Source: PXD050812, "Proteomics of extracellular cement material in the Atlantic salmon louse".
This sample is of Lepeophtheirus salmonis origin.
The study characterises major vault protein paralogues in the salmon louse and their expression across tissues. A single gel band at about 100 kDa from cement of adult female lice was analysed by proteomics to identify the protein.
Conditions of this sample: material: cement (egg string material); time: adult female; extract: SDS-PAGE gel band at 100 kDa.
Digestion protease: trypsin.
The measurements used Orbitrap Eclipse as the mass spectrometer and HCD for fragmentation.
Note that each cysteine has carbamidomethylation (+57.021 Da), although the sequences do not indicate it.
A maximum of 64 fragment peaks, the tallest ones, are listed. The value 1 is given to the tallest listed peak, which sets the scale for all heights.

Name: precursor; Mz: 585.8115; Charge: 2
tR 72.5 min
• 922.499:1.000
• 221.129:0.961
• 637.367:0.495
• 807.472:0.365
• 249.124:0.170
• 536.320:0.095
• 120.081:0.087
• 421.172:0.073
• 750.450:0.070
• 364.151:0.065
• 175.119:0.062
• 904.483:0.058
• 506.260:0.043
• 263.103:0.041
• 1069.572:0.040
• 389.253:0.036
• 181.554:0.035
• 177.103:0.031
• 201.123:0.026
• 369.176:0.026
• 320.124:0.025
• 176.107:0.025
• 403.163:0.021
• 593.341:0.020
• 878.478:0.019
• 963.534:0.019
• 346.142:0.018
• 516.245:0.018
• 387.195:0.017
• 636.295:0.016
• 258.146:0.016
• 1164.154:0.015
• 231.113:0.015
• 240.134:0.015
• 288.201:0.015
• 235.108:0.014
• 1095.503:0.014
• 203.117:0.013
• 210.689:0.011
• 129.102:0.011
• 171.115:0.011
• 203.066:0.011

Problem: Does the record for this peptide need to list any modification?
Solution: Nope.

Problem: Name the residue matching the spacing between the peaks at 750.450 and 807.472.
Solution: A residue mass of 57.021, that of glycine (G), matches the observed gap of 57.022.

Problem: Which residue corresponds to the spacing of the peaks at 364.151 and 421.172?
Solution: The residue matching the gap of 57.021 is glycine (G), residue mass 57.021.

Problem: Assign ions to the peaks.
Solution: 922.499 = y8, 221.129 = a2, 637.367 = y5, 807.472 = y7, 249.124 = b2, 536.320 = y4, 120.081 = immonium F, 421.172 = b4, 750.450 = y6, 364.151 = b3, 175.119 = y1, 904.483 = y8-18, 263.103 = int FD, 1069.572 = y9, 389.253 = y3, 320.124 = int FDG, 403.163 = b4-18, 346.142 = b3-18, 516.245 = b5-18, 231.113 = b2-18, 288.201 = y2, 235.108 = int FD-28

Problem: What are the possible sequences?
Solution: TFDGITFTLR, 0.99

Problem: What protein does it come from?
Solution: (salmon louse) hypothetical protein (LSAA_262, A0A817FCE1), residues 104 to 113 (shared; other genes: 1).